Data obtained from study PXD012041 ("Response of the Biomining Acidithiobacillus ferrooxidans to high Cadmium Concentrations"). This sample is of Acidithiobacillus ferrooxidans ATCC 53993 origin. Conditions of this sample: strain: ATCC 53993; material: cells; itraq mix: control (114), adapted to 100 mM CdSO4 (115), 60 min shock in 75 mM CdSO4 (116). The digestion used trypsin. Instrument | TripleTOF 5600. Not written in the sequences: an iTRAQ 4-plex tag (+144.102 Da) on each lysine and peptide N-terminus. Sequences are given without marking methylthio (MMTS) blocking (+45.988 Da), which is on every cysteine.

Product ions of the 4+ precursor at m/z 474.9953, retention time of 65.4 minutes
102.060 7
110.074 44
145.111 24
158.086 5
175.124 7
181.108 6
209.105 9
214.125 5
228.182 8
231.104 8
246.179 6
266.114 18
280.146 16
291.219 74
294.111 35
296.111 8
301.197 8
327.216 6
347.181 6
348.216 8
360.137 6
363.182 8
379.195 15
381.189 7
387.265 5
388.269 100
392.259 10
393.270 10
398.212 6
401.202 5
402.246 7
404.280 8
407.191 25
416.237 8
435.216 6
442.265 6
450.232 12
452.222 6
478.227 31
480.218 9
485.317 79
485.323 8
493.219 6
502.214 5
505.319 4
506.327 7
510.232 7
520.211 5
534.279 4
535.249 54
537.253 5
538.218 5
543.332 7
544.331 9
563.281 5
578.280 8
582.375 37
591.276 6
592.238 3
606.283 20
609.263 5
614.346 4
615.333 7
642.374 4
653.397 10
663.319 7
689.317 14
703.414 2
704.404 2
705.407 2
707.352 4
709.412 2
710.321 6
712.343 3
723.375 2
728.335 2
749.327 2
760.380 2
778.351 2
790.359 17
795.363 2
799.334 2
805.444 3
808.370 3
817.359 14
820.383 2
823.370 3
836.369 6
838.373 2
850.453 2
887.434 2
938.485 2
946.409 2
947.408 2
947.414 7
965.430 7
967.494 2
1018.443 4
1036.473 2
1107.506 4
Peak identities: 388.269 y2, 291.219 y1, 535.249 b4, 110.074 imm(H), 582.375 y4, 294.111 b1, 478.227 b3, 407.191 b2, 145.111 tag ion, 606.283 b5, 266.114 a1, 379.195 a2, 689.317 b6-H2O, 450.232 a3, 209.105 int AH, 485.323 y3, 965.430 b8, 181.108 int AH-CO, 836.369 b7, 1107.506 b10, 1018.443 b9-H2O, 1036.473 b9, 947.408 b8-H2O
Rank 1: CLAGATEEAAHAPPPK
Confidence: almost certain, 99%
Close rivals: none close
PTMs: only the fixed ones
Molecular formula: C76[13C]6H133N21[15N]2O24S2
Calculated mass: 1895.9477 Da
Matched intensity: 52%
Bonds covered: 13 of 15
From protein: DUF1641 domain-containing protein (DN052_09355, A0A2W1K283)
Organism: Acidithiobacillus ferrooxidans
Measured neutral mass: 1895.952 Da
Order not fixed by the main ion series: T6-E7, H11-A12